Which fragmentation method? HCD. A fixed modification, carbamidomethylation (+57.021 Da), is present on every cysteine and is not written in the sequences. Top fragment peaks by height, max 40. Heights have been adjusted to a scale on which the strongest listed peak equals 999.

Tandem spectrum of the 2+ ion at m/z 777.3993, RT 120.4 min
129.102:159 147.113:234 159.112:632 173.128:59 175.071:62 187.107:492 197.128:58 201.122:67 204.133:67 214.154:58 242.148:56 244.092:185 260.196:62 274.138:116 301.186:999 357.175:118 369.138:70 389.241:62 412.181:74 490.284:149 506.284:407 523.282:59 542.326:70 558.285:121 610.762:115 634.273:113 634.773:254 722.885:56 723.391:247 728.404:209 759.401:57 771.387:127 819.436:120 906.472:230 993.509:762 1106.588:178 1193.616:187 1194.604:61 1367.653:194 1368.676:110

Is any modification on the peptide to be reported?
No.

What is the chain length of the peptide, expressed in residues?
15 residues.

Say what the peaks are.
* 129.10 = y(1)-H2O
* 147.11 = y(1)
* 159.11 = a(2)
* 173.13 = int. SL-CO
* 175.07 = int. SS
* 187.11 = b(2)
* 201.12 = int. SL
* 260.20 = y(2)
* 274.14 = b(3)
* 389.24 = y(3)
* 490.28 = y(4)
* 819.44 = y(7)
* 906.47 = y(8)
* 993.51 = y(9)
* 1106.59 = y(10)
* 1193.62 = y(11)

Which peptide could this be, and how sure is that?
SVSSSLSSSELTELK
Confidence: 99%